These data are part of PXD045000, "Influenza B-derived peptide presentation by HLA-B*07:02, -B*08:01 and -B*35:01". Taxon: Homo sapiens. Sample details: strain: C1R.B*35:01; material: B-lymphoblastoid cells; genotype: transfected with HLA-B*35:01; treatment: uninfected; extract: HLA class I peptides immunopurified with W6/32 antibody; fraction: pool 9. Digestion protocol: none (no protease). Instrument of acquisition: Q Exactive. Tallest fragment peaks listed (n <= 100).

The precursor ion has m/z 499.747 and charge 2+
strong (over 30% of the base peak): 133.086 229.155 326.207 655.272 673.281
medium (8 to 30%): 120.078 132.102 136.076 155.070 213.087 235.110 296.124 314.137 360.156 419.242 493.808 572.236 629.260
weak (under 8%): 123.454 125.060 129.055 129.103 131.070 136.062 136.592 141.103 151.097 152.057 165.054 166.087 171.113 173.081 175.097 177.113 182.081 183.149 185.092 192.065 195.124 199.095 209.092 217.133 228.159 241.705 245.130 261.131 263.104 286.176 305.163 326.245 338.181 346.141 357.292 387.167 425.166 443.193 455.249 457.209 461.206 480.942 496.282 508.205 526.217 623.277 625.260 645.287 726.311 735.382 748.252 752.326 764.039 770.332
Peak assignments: 132.102 -> y1; 229.155 -> y2; 326.207 -> y3; 245.130 -> b2; 360.156 -> b3; 457.209 -> b4; 572.236 -> b5; 673.281 -> b6; 770.332 -> b7; 655.272 -> b6-18; 752.326 -> b7-18; 217.133 -> a2; 645.287 -> a6; 185.092 -> PD-28 internal; 213.087 -> PD internal; 296.124 -> PDT-18 internal; 314.137 -> PDT internal; 425.166 -> PDPD internal; 526.217 -> PDPDT internal
Best match: FPDPDTPPL [firm]
Modifications: none
Calculated monoisotopic mass: 997.4757 Da
From protein: Ubiquitin thioesterase OTU1 (YOD1, Q5VVQ6)
Location: 275-283
Protein's organism: Homo sapiens